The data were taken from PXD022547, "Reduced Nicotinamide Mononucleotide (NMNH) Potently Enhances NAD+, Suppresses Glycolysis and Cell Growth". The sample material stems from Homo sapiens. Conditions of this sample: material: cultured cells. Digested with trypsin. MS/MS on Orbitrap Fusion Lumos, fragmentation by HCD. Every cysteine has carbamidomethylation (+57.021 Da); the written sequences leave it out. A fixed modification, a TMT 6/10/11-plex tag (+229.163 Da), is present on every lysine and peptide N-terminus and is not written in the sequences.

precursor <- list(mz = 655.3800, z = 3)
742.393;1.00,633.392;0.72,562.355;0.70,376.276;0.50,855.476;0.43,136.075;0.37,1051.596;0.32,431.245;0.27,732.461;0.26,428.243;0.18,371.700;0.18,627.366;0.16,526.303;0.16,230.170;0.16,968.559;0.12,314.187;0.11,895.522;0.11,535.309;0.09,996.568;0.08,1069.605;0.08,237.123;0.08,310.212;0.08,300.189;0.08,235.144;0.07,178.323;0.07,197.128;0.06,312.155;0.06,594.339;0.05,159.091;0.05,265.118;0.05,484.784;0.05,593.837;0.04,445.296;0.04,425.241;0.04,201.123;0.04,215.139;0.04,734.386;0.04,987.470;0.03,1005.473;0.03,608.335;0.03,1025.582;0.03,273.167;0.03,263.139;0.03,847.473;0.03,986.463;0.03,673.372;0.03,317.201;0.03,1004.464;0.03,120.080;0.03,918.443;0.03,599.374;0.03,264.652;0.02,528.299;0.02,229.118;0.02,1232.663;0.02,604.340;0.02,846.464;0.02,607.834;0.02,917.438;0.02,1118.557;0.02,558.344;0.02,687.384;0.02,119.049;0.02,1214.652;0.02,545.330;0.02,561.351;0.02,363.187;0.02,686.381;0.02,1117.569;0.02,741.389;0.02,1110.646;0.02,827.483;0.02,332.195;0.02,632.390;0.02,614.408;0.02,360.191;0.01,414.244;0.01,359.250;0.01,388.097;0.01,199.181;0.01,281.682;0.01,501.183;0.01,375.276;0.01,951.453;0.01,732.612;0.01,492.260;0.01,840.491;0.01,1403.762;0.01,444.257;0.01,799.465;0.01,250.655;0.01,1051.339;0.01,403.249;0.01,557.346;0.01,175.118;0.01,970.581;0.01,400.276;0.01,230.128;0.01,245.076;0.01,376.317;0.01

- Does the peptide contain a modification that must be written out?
  None to report.

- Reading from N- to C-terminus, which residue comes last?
  The residue is lysine (K).

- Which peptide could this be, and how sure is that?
  * SNPVDILTYVAWK 99%

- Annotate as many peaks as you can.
  376.276 is y1, 562.355 is y2, 281.682 is y2(2+), 633.392 is y3, 732.461 is y4, 895.522 is y5, 996.568 is y6, 317.201 is b1, 431.245 is b2, 528.299 is b3, 627.366 is b4, 742.393 is b5, 855.476 is b6, 968.559 is b7, 1069.605 is b8, 1232.663 is b9, 359.250 is y1-NH3, 545.330 is y2-NH3, 273.167 is y2-NH3(2+), 1051.596 is b8-H2O, 1214.652 is b9-H2O, 403.249 is a2, 599.374 is a4, 827.483 is a6, 197.128 is int(PV), 201.123 is int(DI-CO), 215.139 is int(LT), 229.118 is int(DI), 235.144 is int(YV-CO), 237.123 is int(TY-CO), 263.139 is int(YV), 265.118 is int(TY), 312.155 is int(PVD), 425.241 is int(PVDI), 136.075 is immonium Y, 159.091 is immonium W, 230.170 is intact tag

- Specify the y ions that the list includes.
  y1, y2, y3, y4, y5 and y6.

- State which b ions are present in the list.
  b1, b2, b3, b4, b5, b6, b7, b8 and b9.

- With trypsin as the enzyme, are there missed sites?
  There are none.

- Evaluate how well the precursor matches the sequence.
  The theoretical m/z is 655.3801, which gives an error of -0.1 ppm.